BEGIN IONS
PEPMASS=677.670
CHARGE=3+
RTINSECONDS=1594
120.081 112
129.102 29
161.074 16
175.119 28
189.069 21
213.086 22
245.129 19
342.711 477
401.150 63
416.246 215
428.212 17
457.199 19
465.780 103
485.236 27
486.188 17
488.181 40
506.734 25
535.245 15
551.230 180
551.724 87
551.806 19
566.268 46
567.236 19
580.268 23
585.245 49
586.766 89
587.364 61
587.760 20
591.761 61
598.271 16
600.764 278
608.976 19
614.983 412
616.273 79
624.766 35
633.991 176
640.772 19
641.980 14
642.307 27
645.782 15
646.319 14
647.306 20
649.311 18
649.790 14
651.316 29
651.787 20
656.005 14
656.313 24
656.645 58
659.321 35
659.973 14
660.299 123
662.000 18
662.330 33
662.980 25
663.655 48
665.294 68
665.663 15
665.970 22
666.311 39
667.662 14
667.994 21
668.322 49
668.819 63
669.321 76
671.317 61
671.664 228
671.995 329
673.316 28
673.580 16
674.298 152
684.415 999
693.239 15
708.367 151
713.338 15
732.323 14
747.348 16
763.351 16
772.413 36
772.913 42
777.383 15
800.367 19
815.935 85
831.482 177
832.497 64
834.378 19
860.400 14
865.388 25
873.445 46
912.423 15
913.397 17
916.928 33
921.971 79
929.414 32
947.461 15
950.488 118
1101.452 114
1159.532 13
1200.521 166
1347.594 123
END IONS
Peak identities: 684.415 [y6], 342.711 [y6^2], 614.983 [y17^3], 671.995 [p-NH3^3], 600.764 [b12^2], 671.664 [p-H2O^3], 416.246 [y7^2], 551.230 [b11^2], 831.482 [y7], 633.991 [y18^3], 1200.521 [b12], 674.298 [b13^2], 708.367 [y13^2], 1347.594 [b13], 950.488 [y18^2], 1101.452 [b11], 120.081 [immonium F], 465.780 [y8^2], 815.935 [y15^2], 921.971 [y17^2], 616.273 [b6], 665.294 [b13-H2O^2], 401.150 [b4], 591.761 [b12-H2O^2], 587.364 [y5], 873.445 [y16^2], 772.913 [y14^2 13C], 488.181 [b5], 772.413 [y14^2], 175.119 [y1], 213.086 [internal PD], 189.069 [b2], 245.129 [internal FP], 551.806 [y10^2], 800.367 [b8], 428.212 [internal PDSK], 598.271 [b6-H2O], 161.074 [a2]
First choice: MGPDSKPSEGDVFPGQVKR (high)
Modified residues: none
Monoisotopic mass: 2029.9891 Da
Cleavages seen: 13 of 18

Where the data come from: Sample details: run type: standard. MS2 fragmentation method: HCD. Sample: chemically synthesised peptides.